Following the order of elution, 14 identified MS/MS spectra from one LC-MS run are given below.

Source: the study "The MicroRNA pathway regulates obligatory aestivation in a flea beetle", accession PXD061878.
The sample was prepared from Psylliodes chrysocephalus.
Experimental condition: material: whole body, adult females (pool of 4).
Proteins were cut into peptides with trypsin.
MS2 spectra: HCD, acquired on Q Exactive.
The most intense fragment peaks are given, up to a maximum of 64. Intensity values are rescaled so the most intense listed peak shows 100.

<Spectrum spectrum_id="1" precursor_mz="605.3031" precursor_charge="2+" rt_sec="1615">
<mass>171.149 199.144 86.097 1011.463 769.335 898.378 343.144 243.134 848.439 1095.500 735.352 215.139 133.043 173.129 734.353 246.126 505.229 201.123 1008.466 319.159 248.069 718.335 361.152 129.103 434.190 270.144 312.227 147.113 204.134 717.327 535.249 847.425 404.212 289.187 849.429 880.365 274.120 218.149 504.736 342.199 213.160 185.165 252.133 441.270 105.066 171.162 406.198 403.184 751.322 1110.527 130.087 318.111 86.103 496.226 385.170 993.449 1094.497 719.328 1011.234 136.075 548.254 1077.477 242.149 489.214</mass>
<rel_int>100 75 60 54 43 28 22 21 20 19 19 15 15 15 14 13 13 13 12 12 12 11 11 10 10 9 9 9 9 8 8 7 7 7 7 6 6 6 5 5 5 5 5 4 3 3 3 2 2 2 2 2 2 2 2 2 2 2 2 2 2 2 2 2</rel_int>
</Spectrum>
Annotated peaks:
ion	m/z
y1	147.11
y2	204.13
y3	319.16
y4	434.19
y5	505.23
y7	769.34
y7²⁺	385.17
y8	898.38
y9	1011.46
y10	1110.53
b2	199.14
b3	312.23
b4	441.27
y1-H2O	129.10
y1-NH3	130.09
y7-H2O	751.32
y8-H2O	880.37
y9-H2O	993.45
a2	171.15
int(VL-CO)	185.17
int(VL)	213.16
int(LE-CO)	215.14
int(LE)	243.13
int(VLE)	342.20
int(LEY)	406.20
immonium L/I	86.10
immonium Y	136.08
Best hit: VVLEYTADDGK, probability 99%
Error: -0.7 ppm; Share of listed intensity explained: 63%; Backbone bonds with an ion: 9 of 10; Organism: Psylliodes chrysocephalus
Apparently also in the isolation window: ISC[+57.0215]LQAMDAAK (2+), giving b2 201.12, y2 218.15, y3 289.19, b3 361.15, y4 404.21, y7 734.35, y10 1094.50

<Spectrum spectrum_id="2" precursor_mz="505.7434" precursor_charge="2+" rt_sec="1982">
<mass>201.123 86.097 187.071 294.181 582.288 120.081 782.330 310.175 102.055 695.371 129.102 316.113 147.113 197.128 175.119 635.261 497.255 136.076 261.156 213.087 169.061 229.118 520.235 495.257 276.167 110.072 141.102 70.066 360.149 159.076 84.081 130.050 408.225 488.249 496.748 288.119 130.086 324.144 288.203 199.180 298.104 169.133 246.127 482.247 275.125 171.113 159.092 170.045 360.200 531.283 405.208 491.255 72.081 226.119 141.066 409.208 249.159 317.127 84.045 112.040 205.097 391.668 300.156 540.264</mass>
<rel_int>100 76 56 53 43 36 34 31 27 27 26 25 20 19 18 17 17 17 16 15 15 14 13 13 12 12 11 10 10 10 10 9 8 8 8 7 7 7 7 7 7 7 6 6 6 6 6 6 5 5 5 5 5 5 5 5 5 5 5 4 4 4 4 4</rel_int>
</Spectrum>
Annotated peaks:
ion	m/z
y1	147.11
y2	261.16
y3	408.23
y4	495.26
y5	582.29
y6	695.37
b1	130.05
b2	187.07
b3	316.11
y1-H2O	129.10
y1-NH3	130.09
b2-H2O	169.06
b3-H2O	298.10
a1	102.06
a2	159.08
a3	288.12
int(IS)	201.12
int(GEI)	300.16
immonium E-H2O	84.05
immonium K-NH3	84.08
immonium L/I	86.10
immonium F	120.08
Best hit: [+42.0106]-SGEISSFNK, probability 99%
Error: +0.6 ppm; Share of listed intensity explained: 55%; Backbone bonds with an ion: 8 of 8; Organism: Psylliodes chrysocephalus

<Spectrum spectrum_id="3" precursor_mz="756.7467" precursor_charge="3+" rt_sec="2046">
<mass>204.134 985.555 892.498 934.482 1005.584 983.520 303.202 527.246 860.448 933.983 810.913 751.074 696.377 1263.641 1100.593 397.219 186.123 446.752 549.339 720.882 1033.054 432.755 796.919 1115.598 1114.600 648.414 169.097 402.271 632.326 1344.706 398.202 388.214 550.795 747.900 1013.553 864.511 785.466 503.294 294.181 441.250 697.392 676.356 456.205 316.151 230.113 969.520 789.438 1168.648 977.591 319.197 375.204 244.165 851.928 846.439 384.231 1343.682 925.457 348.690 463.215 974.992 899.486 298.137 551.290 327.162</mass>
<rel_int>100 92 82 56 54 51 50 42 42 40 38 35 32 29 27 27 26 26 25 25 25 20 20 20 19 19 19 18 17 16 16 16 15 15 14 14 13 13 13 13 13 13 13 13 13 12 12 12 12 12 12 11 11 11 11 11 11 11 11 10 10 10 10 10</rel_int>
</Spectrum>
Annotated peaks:
ion	m/z
y2	204.13
y3	303.20
y4	402.27
y5	549.34
y7	785.47
y9	1013.55
y10	1100.59
y10²⁺	550.80
y11	1263.64
y11²⁺	632.33
b3	384.23
b6	696.38
b6²⁺	348.69
b7²⁺	397.22
b8	892.50
b8²⁺	446.75
b9	1005.58
b9²⁺	503.29
b10	1168.65
b14²⁺	810.91
b15²⁺	860.45
b16²⁺	933.98
b17²⁺	983.52
b18²⁺	1033.05
y2-H2O	186.12
y17-NH3²⁺	934.48
b7-H2O²⁺	388.21
b12-H2O²⁺	676.36
b15-NH3²⁺	851.93
a9	977.59
prec-NH3³⁺	751.07
Best hit: LNRPNTPVIYSNNHVFVVGK, probability 99%
Error: +0.3 ppm; Share of listed intensity explained: 62%; Backbone bonds with an ion: 13 of 19; Organism: Psylliodes chrysocephalus
Apparently also in the isolation window: APTQEPVIEEVTAK (2+), giving b2 169.10, y3 319.20, b4 398.20, b5 527.25, y7 789.44, y9 985.56, y10 1114.60

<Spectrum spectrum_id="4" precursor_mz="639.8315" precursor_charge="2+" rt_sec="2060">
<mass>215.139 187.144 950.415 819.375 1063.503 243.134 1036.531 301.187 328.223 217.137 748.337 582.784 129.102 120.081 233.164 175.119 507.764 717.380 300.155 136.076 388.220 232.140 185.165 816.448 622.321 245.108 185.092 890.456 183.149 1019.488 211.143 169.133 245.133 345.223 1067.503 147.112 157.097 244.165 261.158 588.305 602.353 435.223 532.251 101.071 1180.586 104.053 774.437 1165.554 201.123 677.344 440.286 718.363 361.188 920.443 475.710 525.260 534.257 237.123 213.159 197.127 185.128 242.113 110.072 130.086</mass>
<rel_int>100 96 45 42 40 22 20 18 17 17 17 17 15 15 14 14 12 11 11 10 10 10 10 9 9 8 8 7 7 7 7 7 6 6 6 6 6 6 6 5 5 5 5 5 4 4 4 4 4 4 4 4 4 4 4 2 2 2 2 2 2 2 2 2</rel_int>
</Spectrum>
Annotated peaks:
ion	m/z
y1	147.11
y3	301.19
y4	388.22
y6	602.35
y7	717.38
y8	816.45
y10	1036.53
b2	243.13
b3	300.16
y1-H2O	129.10
y1-NH3	130.09
a2	215.14
int(SPG)	242.11
immonium Y	136.08
Best hit: LEGYVDTLSPGK, probability 99%
Error: -1.5 ppm; Share of listed intensity explained: 31%; Backbone bonds with an ion: 8 of 11; Organism: Psylliodes chrysocephalus
Apparently also in the isolation window: TIIMAC[+57.0215]NEIGR (2+), giving y1 175.12, y2 232.14, b3 328.22, y3 345.22, y6 748.34, y7 819.38, y8 950.42, y9 1063.50

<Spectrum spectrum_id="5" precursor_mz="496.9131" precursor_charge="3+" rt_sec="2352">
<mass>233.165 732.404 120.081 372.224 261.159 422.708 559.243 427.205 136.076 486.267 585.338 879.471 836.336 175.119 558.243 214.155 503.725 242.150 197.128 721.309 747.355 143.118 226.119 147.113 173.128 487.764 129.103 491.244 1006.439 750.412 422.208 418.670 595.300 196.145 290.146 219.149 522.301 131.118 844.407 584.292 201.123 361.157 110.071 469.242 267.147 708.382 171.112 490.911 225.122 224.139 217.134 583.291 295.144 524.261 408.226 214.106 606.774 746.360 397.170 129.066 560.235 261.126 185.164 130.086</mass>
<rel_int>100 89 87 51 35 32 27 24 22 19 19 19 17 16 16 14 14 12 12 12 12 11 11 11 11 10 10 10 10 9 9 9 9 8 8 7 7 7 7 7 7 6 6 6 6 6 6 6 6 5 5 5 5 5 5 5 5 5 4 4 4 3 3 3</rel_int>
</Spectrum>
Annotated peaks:
ion	m/z
y1	175.12
y2	290.15
y3	427.21
y3²⁺	214.11
y4	558.24
y5	721.31
y5²⁺	361.16
y6	836.34
y6²⁺	418.67
y8	1006.44
y8²⁺	503.73
b2	242.15
y9-NH3²⁺	559.24
b2-H2O	224.14
b2-NH3	225.12
b5-H2O	522.30
b7-H2O	750.41
a2	214.16
prec-H2O³⁺	490.91
immonium H	110.07
immonium Y	136.08
prec-H2O³⁺ 13C	491.24
Best hit: QLLQGLDYMHDR, probability 99%
Error: -1.1 ppm; Share of listed intensity explained: 28%; Backbone bonds with an ion: 8 of 11; Organism: Psylliodes chrysocephalus

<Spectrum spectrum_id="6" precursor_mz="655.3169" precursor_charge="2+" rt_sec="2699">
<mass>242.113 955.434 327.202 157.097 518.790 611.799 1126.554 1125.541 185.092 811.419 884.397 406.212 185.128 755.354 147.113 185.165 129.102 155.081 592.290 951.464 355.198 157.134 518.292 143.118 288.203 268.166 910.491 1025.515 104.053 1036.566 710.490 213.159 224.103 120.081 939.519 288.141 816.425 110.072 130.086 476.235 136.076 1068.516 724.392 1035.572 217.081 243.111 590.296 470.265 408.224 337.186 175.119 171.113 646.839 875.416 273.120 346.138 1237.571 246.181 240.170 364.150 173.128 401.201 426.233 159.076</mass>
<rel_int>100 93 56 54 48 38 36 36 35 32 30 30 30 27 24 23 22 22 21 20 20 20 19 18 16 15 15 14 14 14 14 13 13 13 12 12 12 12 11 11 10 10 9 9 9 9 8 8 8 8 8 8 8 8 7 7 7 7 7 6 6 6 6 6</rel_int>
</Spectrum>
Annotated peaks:
ion	m/z
y1	147.11
y8	951.46
y8²⁺	476.24
b2	157.10
b3	288.14
y1-NH3	130.09
a2	129.10
immonium M	104.05
immonium F	120.08
Best hit: VGMAPNSDMFLK, probability 90%
Error: -1.1 ppm; Share of listed intensity explained: 14%; Backbone bonds with an ion: 4 of 11; Organism: Psylliodes chrysocephalus

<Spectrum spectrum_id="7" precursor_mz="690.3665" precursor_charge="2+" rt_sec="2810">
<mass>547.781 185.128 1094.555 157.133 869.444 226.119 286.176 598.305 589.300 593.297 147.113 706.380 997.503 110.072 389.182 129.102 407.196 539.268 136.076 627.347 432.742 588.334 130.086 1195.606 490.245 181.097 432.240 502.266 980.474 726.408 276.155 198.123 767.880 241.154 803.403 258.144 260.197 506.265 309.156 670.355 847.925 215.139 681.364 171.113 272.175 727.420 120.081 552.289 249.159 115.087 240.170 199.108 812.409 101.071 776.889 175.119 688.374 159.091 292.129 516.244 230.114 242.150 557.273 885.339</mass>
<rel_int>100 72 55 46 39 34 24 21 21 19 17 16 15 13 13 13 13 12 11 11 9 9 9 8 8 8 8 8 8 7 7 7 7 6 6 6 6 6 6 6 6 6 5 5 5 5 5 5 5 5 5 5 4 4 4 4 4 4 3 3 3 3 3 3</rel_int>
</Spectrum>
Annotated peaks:
ion	m/z
y1	147.11
y2	276.16
y3	407.20
y4	506.27
y5	593.30
y6	706.38
y7	869.44
y8	997.50
y9	1094.56
y9²⁺	547.78
y10	1195.61
y10²⁺	598.31
b2	185.13
b3	286.18
y1-H2O	129.10
y1-NH3	130.09
y2-H2O	258.14
y3-H2O	389.18
y6-H2O	688.37
y8-NH3	980.47
y8-H2O²⁺	490.25
y9-NH3²⁺	539.27
y10-H2O²⁺	589.30
a2	157.13
prec-H2O²⁺	681.36
int(TP-CO)	171.11
int(TP-H2O)	181.10
int(PQ-CO)	198.12
int(TP)	199.11
int(LT)	215.14
int(PQ)	226.12
int(QY)	292.13
int(PQYL)	502.27
immonium Q	101.07
immonium Y	136.08
Best hit: ALTPQYLSVMEK, probability 99%
Error: +1.3 ppm; Share of listed intensity explained: 79%; Backbone bonds with an ion: 10 of 11; Organism: Psylliodes chrysocephalus

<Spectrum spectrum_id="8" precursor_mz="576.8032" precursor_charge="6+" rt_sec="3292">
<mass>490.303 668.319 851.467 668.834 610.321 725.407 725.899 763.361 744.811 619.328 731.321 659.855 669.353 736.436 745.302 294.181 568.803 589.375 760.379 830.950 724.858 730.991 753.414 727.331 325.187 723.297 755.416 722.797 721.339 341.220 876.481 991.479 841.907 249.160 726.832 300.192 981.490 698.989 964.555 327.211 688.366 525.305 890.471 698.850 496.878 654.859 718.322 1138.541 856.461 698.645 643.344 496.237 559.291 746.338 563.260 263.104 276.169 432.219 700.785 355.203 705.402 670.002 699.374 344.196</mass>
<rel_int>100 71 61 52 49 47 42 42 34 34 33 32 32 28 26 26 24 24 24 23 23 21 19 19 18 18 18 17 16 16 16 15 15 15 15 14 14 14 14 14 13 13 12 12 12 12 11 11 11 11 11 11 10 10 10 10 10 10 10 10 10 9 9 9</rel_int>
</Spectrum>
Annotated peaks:
ion	m/z
y3	355.20
y7	753.41
y8	890.47
y12²⁺	668.32
y13²⁺	724.86
y14²⁺	760.38
y15²⁺	841.91
b3	327.21
b10²⁺	568.80
b11²⁺	619.33
b13²⁺	725.41
b15²⁺	830.95
b11-H2O²⁺	610.32
b12-H2O²⁺	659.86
int(LPN)	325.19
int(PNIYA)	559.29
Best hit: GRIPVNSHFQTVLPNIYAIGDC[+57.0215]IHGPMLAHK, probability 90%
Error: +0.0 ppm; Share of listed intensity explained: 31%; Backbone bonds with an ion: 12 of 30; Organism: Psylliodes chrysocephalus
Apparently also in the isolation window: FKQETEIDFVPVFK (3+), giving b2 276.17, y2 294.18, y4 490.30, y5 589.38, y6 736.44, b6 763.36, y7 851.47, y8 964.56, b8 991.48, b9 1138.54

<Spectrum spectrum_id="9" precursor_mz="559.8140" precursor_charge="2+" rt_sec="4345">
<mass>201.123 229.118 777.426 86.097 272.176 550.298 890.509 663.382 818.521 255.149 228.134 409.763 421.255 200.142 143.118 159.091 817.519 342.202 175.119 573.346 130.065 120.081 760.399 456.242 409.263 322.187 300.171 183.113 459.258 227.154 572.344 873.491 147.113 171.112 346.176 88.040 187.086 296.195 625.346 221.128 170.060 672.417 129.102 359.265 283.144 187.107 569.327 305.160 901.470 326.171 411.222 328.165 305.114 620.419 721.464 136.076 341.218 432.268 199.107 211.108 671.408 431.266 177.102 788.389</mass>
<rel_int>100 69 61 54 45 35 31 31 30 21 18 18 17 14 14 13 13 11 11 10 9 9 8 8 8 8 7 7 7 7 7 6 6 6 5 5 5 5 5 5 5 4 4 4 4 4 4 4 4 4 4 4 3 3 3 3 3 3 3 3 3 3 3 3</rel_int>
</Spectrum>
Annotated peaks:
ion	m/z
y1	175.12
y2	322.19
y3	421.26
y4	550.30
y5	663.38
y6	777.43
y7	890.51
b2	229.12
b3	342.20
b4	456.24
b5	569.33
y2-NH3	305.16
y6-NH3	760.40
b2-H2O	211.11
a1	88.04
a2	201.12
int(LN)	228.13
int(LLN)	341.22
immonium L/I	86.10
immonium F	120.08
Best hit: DLLNIEVFR, probability 99%
Error: +0.3 ppm; Share of listed intensity explained: 59%; Backbone bonds with an ion: 7 of 8; Organism: Psylliodes chrysocephalus

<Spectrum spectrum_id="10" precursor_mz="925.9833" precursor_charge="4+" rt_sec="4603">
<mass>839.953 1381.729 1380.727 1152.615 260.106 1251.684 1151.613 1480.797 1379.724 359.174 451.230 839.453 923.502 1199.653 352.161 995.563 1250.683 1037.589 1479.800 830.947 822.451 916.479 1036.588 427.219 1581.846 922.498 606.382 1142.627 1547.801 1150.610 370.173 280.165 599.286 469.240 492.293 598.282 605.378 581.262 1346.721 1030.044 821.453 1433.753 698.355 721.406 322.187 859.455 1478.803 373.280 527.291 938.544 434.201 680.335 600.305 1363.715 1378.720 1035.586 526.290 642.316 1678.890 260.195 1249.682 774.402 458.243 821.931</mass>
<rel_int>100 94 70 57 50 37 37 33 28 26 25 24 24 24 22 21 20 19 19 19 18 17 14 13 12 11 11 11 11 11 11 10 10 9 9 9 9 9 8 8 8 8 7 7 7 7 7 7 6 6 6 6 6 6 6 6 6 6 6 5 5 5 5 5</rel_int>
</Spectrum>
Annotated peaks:
ion	m/z
y2	260.20
y3	373.28
y9	938.54
y10	995.56
y12	1199.65
y13	1346.72
y14	1433.75
y15	1547.80
y15²⁺	774.40
y16²⁺	830.95
y17²⁺	859.46
y20²⁺	1030.04
b2	260.11
b3	359.17
b4	458.24
b12-H2O	1381.73
Best hit: MQVVTDLLEIKEENPIMGINSFGFGGSNAHVIIK, probability 90%
Error: +1.0 ppm; Share of listed intensity explained: 27%; Backbone bonds with an ion: 14 of 33; Organism: Psylliodes chrysocephalus

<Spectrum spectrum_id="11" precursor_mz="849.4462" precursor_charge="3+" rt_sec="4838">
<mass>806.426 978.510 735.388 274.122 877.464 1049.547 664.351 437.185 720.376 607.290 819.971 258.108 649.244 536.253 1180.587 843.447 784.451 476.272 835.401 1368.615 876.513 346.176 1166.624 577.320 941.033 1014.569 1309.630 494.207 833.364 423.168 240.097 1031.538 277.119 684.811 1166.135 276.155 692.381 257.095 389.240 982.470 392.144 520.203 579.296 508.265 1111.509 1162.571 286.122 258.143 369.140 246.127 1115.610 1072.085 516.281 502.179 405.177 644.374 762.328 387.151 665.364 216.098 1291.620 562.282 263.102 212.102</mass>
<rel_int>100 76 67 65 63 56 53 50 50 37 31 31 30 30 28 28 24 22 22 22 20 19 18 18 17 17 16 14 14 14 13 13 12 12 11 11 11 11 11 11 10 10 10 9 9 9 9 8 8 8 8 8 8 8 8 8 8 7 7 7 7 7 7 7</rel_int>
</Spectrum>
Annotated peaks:
ion	m/z
y14²⁺	784.45
y15²⁺	819.97
y16²⁺	876.51
y17²⁺	941.03
y18²⁺	1014.57
y19²⁺	1072.09
y20²⁺	1115.61
y21²⁺	1166.14
b2	216.10
b4-NH3	387.15
b5-NH3	502.18
b6-NH3	649.24
prec-H2O³⁺	843.45
Best hit: QSTSDFEIAPLRPLGDFILEAAR, probability 90%
Error: -0.3 ppm; Share of listed intensity explained: 16%; Backbone bonds with an ion: 8 of 22; Organism: Psylliodes chrysocephalus
Apparently also in the isolation window: LC[+57.0215]YVALDFEQEMATAAASTSLEK (3+), giving b2 274.12, y2 276.16, y3 389.24, b3 437.19, y4 476.27, b4 536.25, y5 577.32, b5 607.29, y6 664.35, b6 720.38, y7 735.39, y8 806.43, b7 835.40, y9 877.46, y10 978.51, b8 982.47, y11 1049.55, b9 1111.51, y12 1180.59, y13 1309.63, b11 1368.62

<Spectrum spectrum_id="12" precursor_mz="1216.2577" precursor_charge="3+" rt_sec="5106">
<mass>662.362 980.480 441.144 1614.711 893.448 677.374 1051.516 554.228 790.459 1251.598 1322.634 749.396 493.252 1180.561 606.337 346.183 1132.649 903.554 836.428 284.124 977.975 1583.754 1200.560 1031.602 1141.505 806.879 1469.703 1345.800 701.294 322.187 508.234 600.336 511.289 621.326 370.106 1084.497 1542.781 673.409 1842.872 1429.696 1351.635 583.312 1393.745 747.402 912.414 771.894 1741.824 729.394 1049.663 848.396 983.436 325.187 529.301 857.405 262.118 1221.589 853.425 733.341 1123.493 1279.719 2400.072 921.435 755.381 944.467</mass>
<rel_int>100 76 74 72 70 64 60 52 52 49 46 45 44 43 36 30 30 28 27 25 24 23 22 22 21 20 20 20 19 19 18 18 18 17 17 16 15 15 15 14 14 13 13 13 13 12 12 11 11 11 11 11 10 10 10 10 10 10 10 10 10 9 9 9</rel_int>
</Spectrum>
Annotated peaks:
ion	m/z
y2	322.19
y6	662.36
y7	749.40
y8	836.43
y9	893.45
y10	980.48
y11	1051.52
y12	1180.56
y13	1251.60
y14	1322.63
y15	1469.70
y16	1583.75
y18	1741.82
y19	1842.87
b5	529.30
b6	600.34
b7	747.40
b14	1429.70
b15	1542.78
b3-H2O	325.19
b5-H2O	511.29
b6-NH3	583.31
b7-H2O	729.39
int(NF)	262.12
Best hit: QITSVAFGGPNLDELYVTSANFAAEASGSSPGSVFR, probability 99%
Error: -2.0 ppm; Share of listed intensity explained: 44%; Backbone bonds with an ion: 19 of 35; Organism: Psylliodes chrysocephalus

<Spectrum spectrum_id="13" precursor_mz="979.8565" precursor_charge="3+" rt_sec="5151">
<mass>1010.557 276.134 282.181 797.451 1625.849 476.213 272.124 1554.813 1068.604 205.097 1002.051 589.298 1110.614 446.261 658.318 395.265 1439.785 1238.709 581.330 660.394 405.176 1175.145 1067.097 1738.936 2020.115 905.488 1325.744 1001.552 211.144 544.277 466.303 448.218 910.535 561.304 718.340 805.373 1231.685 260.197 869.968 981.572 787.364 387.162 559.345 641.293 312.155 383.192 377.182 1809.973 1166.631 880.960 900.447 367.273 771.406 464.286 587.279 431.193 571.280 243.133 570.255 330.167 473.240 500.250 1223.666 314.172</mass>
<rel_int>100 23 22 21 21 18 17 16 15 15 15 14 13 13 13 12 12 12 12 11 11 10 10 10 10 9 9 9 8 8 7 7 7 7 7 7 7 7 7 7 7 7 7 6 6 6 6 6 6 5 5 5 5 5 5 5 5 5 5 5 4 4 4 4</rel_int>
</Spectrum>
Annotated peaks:
ion	m/z
y2	260.20
y4	446.26
y5	559.35
y6	660.39
y7	797.45
y8	910.54
y9	981.57
y10	1068.60
y12	1238.71
y13	1325.74
y14	1439.79
y15	1554.81
y16	1625.85
y17	1738.94
y17²⁺	869.97
y18	1809.97
y18²⁺	905.49
y20	2020.12
y20²⁺	1010.56
y21²⁺	1067.10
y22²⁺	1110.61
y23²⁺	1175.15
y24²⁺	1231.69
b2	205.10
b3	276.13
b4	405.18
b5	476.21
b6	589.30
b7	718.34
b8	805.37
y20-H2O²⁺	1001.55
y20-NH3²⁺	1002.05
y23-NH3²⁺	1166.63
b4-H2O	387.16
b8-H2O	787.36
b9-H2O	900.45
a4	377.18
a5	448.22
a6	561.30
int(IP)	211.14
int(LE)	243.13
int(AEA)	272.12
int(PLA)	282.18
int(LES-H2O)	312.16
int(EAL)	314.17
int(LES)	330.17
int(IPLA)	395.27
int(PLALA)	466.30
int(PLALAD)	581.33
Best hit: GFAEALESIPLALADNSGLSAIHTLGEIK, probability 99%
Error: -0.6 ppm; Share of listed intensity explained: 88%; Backbone bonds with an ion: 23 of 28; Organism: Psylliodes chrysocephalus

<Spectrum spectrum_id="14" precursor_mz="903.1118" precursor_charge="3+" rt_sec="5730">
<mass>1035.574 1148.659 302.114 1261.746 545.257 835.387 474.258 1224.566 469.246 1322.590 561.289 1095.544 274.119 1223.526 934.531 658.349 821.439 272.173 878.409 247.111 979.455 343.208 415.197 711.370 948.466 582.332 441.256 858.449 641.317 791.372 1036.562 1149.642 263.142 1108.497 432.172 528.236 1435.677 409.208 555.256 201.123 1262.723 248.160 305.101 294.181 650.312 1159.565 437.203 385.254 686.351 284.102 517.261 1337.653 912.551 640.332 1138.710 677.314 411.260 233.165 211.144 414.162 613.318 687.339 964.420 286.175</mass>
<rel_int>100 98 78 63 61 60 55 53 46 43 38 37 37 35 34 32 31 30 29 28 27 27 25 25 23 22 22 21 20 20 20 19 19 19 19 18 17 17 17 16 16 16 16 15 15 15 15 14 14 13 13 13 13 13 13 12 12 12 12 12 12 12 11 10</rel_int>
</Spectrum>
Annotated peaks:
ion	m/z
y2	248.16
y4	474.26
y5	561.29
y7	791.37
y8	878.41
y9	979.46
y10	1108.50
y11	1223.53
y12	1322.59
y13	1435.68
b2	302.11
b3	415.20
b6	686.35
b11	1159.57
b2-H2O	284.10
b5-H2O	555.26
a2	274.12
int(ALT)	286.18
Best hit: DWLSALTTEAALIVDETSTESPETK, probability 99%
Error: +0.4 ppm; Share of listed intensity explained: 30%; Backbone bonds with an ion: 14 of 24; Organism: Psylliodes chrysocephalus